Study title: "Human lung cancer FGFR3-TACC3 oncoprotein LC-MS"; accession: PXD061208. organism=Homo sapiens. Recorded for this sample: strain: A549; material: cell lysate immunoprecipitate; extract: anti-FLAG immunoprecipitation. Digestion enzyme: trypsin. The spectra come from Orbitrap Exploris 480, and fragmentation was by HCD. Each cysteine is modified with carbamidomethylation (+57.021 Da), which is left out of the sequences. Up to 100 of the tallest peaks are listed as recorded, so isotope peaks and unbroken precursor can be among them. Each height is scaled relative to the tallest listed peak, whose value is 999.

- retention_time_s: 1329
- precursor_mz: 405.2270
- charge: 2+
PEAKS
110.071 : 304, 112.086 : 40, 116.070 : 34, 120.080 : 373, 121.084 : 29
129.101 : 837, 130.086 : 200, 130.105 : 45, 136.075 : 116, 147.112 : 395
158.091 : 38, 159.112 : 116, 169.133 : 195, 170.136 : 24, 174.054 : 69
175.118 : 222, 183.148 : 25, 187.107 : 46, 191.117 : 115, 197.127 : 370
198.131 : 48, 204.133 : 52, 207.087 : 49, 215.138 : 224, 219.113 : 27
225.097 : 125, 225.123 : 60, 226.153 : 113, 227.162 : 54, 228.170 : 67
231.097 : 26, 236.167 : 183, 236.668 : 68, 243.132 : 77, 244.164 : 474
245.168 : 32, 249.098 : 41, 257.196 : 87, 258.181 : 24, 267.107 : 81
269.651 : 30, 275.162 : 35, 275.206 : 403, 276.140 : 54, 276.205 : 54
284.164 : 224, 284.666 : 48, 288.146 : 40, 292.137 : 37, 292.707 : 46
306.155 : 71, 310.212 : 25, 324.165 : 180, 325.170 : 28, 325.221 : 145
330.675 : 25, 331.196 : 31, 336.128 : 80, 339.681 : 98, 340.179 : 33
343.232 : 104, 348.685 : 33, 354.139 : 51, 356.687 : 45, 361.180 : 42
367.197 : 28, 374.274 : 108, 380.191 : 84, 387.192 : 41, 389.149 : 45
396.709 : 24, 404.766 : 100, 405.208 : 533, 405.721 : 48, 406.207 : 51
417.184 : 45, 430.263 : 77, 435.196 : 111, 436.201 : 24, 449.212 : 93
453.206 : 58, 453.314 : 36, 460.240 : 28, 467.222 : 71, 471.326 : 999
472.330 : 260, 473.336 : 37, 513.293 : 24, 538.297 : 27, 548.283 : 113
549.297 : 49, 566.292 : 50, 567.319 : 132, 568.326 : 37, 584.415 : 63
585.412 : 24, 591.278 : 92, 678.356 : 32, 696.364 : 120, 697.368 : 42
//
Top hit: IEHSVPK
Confidence: 0.99
Competing matches: none in contention
Calculated monoisotopic mass: 808.4443 Da | Explained intensity: 43% | Cleavages seen: 6 of 6 | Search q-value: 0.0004 | Species: Homo sapiens | Neutral mass: 808.439 Da | Peptide ends: one end was not made by the enzyme | Residues whose order the peaks leave open: none
Annotation: imm(H) (110.071); y1-H2O (129.101); y1-NH3 (130.086); y1-H2O+i (130.105); y1 (147.112); a2 (215.138); b2-H2O (225.123); y2-H2O (226.153); b2 (243.132); y2 (244.164); y2+i (245.168); y5-H2O^2 (275.162); y5^2 (284.164); y5^2+i (284.666); HSV-H2O internal (306.155); HSV internal (324.165); HSV internal+i (325.170); y3-H2O (325.221); EHS-H2O internal (336.128); y6-H2O^2 (339.681); y6-H2O^2+i (340.179); y3 (343.232); y6^2 (348.685); EHS internal (354.139); b3 (380.191); p-NH3^2 (396.709); y4 (430.263); b4-H2O (449.212); EHSV internal (453.206); b4 (467.222); a5 (538.297); b5-H2O (548.283); b5 (566.292); y5 (567.319); y5+i (568.326); y6-H2O (678.356); y6 (696.364); y6+i (697.368)